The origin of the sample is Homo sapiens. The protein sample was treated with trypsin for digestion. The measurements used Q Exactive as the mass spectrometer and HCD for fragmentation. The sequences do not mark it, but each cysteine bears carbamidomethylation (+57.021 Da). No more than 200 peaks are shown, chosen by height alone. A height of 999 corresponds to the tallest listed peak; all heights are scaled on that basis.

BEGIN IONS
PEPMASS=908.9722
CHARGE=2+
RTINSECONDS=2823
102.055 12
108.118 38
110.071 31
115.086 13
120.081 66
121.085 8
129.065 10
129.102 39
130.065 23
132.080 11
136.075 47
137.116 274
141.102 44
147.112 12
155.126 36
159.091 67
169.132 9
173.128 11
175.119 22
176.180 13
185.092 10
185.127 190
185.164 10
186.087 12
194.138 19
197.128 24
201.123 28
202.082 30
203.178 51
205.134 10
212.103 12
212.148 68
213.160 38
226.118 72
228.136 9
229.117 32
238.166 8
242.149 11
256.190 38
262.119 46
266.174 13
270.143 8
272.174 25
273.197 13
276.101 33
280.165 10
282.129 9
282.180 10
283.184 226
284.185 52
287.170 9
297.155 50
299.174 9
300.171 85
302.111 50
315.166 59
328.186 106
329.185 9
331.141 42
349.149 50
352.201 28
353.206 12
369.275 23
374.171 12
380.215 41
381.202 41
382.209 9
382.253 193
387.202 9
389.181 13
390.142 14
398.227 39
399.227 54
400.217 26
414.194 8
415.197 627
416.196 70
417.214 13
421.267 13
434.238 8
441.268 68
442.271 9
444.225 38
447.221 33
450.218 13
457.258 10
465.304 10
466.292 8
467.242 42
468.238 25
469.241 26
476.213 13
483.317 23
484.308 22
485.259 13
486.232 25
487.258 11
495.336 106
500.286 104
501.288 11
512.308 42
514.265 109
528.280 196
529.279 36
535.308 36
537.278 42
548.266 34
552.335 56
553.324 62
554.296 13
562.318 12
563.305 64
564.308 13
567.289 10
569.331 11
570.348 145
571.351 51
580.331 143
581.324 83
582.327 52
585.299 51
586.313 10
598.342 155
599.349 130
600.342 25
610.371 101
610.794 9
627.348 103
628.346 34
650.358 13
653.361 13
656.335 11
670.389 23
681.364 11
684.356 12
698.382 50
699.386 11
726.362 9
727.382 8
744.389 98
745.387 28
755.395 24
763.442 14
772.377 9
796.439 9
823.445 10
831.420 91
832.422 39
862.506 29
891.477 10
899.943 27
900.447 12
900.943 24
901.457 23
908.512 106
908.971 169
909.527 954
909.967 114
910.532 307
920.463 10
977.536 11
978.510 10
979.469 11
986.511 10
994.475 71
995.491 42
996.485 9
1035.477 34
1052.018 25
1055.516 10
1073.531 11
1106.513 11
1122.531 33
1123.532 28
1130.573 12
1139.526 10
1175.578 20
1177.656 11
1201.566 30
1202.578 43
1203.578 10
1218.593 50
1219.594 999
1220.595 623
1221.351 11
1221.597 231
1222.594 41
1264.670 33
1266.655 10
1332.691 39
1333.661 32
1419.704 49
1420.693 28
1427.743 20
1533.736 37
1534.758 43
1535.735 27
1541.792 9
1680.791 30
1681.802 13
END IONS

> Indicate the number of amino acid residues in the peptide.
15 residues in total.

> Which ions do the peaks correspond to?
185.127 (y1) | 447.221 (y3) | 548.266 (y4) | 744.389 (y6) | 831.420 (y7) | 994.475 (y8) | 1122.531 (y9) | 1219.594 (y10) | 1332.691 (y11) | 1419.704 (y12) | 1533.736 (y13) | 398.227 (b3) | 485.259 (b4) | 598.342 (b5) | 823.445 (b7) | 986.511 (b8) | 537.278 (b9++) | 1202.578 (y10-NH3) | 266.174 (b2-H2O) | 380.215 (b3-H2O) | 381.202 (b3-NH3) | 467.242 (b4-H2O) | 468.238 (b4-NH3) | 580.331 (b5-H2O) | 256.190 (a2) | 570.348 (a5) | 908.971 (precursor++) | 297.155 (int NSL-H2O) | 315.166 (int NSL) | 331.141 (int FNS-H2O) | 349.149 (int FNS) | 389.181 (int PQY) | 476.213 (int PQYS) | 120.081 (imm(F)) | 136.075 (imm(Y)) | 121.085 (imm(F) isotope) | 382.209 (b3-NH3 isotope) | 571.351 (a5 isotope) | 745.387 (y6 isotope) | 832.422 (y7 isotope) | 1123.532 (y9 isotope) | 1203.578 (y10-NH3 isotope) | 1220.595 (y10 isotope) | 1221.597 (y10 2nd isotope) | 1222.594 (y10 3rd isotope)

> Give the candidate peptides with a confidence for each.
* K[Label:13C(6)15N(2)]FNSLPQYSPVTFDR[Label:13C(6)15N(4)] 99%

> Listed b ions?
b3, b4, b5, b7, b8 and b9.

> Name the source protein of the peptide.
HMG box transcription factor BBX (BBX, Q8WY36), residues 696 to 710.